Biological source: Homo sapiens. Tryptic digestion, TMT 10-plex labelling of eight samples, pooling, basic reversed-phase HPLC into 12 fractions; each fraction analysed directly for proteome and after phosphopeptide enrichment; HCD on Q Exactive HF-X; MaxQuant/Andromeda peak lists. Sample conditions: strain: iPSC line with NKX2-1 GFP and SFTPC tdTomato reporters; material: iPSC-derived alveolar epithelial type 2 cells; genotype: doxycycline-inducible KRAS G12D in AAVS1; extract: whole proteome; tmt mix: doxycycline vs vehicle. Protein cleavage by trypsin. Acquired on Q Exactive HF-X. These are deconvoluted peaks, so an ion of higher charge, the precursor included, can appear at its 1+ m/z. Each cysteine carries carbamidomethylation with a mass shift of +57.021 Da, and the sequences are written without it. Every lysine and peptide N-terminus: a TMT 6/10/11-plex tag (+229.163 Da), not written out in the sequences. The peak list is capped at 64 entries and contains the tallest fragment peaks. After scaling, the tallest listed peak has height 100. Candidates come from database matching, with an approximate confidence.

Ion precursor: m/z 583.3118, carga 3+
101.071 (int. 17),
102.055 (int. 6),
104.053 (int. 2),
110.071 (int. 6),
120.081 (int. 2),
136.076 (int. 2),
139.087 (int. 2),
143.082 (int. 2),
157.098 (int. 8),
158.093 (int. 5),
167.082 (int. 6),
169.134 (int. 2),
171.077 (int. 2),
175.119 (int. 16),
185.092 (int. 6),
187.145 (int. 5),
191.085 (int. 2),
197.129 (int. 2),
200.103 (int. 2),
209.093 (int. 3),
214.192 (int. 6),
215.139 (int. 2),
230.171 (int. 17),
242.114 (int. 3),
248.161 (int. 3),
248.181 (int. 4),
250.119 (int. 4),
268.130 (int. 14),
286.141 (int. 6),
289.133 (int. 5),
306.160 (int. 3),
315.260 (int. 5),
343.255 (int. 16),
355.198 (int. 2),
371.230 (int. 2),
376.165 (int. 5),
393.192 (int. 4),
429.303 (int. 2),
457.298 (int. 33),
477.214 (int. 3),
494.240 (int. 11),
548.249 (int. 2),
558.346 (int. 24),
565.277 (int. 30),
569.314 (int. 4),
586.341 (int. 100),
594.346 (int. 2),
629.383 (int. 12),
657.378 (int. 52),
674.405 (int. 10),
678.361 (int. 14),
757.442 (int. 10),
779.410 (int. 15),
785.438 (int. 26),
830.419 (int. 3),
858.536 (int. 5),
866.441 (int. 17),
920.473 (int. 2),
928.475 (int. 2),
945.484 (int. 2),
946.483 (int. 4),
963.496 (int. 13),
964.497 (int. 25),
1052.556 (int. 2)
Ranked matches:
  LNEAQPSTIATSMR: 0.99
Chemical formula: C70[13C]4H127N20[15N]O25S
Error: -0.1 ppm
Explained intensity: 84%
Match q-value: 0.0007
Protein: Eukaryotic translation initiation factor 6 (EIF6, P56537)
Protein positions: 224-237
Species: Homo sapiens
Observed mass: 1746.914 Da
Peak assignments: 101.071 immonium Q, 102.055 immonium E, 104.053 immonium M, 157.098 int(PS-CO), 158.093 y1-NH3+, 167.082 int(PS-H2O), 175.119 y1+, 185.092 int(PS), 187.145 int(TI-CO), 197.129 int(TI-H2O), 200.103 int(AQ), 215.139 int(TI), 230.171 intact tag, 268.130 int(PST-H2O), 286.141 int(PST), 289.133 y2-NH3+, 306.160 y2+, 315.260 a1+, 343.255 b1+, 376.165 y3-NH3+, 393.192 y3+, 429.303 a2+, 457.298 b2+, 477.214 y4-NH3+, 494.240 y4+, 548.249 y5-NH3+, 558.346 a3+, 565.277 y5+, 569.314 b3-NH3+, 586.341 b3+, 629.383 a4+, 657.378 b4+, 678.361 y6+, 757.442 a5+, 779.410 y7+, 785.438 b5+, 866.441 y8+, 945.484 y9-H2O+, 963.496 y9+, 1052.556 b8-H2O+